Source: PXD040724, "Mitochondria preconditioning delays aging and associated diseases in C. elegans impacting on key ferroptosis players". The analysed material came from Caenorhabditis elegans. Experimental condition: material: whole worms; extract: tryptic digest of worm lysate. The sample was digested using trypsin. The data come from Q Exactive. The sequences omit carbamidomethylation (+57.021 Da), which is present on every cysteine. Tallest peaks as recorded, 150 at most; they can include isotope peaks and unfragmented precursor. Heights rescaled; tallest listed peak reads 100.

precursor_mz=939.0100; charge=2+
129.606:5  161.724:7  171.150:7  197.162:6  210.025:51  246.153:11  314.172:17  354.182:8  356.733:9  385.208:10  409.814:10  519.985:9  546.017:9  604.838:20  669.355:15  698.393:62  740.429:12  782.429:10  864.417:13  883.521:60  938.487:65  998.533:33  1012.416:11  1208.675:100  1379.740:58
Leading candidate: VVDALGNPIDGKGPIANAR
Estimated confidence: 90%
Mass error: -6.0 ppm
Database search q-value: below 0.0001
Precursor neutral mass: 1876.005 Da
Order not fixed by the main ion series: V1-D3, G6-N7, P8-I9, G11-K12, G13-N17, A18-R19
Peak identities: {"246.15": "y2+", "698.39": "y7+", "883.52": "y9+", "998.53": "y10+", "1208.68": "y12+", "604.84": "y12++", "1379.74": "y14+", "782.43": "y16++", "314.17": "b3+", "385.21": "b4+", "669.36": "b7+", "171.15": "a2+"}